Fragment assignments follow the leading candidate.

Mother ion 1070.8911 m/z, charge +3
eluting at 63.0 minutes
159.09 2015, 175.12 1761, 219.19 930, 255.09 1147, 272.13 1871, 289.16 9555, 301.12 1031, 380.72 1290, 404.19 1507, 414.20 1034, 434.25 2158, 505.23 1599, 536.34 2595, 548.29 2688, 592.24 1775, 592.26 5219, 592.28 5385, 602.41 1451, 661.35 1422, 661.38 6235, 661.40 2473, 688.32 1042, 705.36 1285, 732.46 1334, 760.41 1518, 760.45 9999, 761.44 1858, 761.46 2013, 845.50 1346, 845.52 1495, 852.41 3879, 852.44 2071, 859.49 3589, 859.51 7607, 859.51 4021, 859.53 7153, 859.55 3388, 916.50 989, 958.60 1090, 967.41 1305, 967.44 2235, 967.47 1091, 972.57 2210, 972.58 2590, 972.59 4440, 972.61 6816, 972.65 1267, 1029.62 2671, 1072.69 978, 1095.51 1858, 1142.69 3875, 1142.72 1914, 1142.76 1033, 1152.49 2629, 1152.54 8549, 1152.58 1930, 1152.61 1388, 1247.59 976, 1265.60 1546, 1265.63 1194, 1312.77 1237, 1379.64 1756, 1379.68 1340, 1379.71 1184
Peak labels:
m/z 159.09: immonium W
m/z 175.12: y1
m/z 272.13: y2-NH3
m/z 289.16: y2
m/z 404.19: y3
m/z 434.25: b1
m/z 505.23: y4
m/z 548.29: b2
m/z 592.28: y5
m/z 661.38: b3
m/z 688.32: y6-NH3
m/z 705.36: y6
m/z 760.45: b4
m/z 852.41: y7
m/z 859.51: b5
m/z 967.44: y8
m/z 972.61: b6
m/z 1095.51: y9
m/z 1142.72: b8
m/z 1152.54: y10
m/z 1247.59: y11-H2O
m/z 1265.60: y11
m/z 1312.77: b10-H2O
m/z 1379.64: y12
Best candidate: [+304.2054]-ENLVVLVASTSEVWNLGQDFISTDNR
Conf.: high, 99%
Competing matches: none in contention
Mods: an iTRAQ 8-plex tag on the N-terminus
Formula: C134[13C]7H224N37[15N]O47
Calculated mass: 3209.6511 Da
Mass error: +0.1 ppm
Intensity explained: 49%
Cleavages seen: 19 of 25
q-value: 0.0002
Measured neutral mass: 3209.651 Da

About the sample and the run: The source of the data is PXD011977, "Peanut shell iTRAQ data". Sampled organism(s): Arachis hypogaea. For digestion, trypsin was used. What were the spectra measured on? TripleTOF 5600.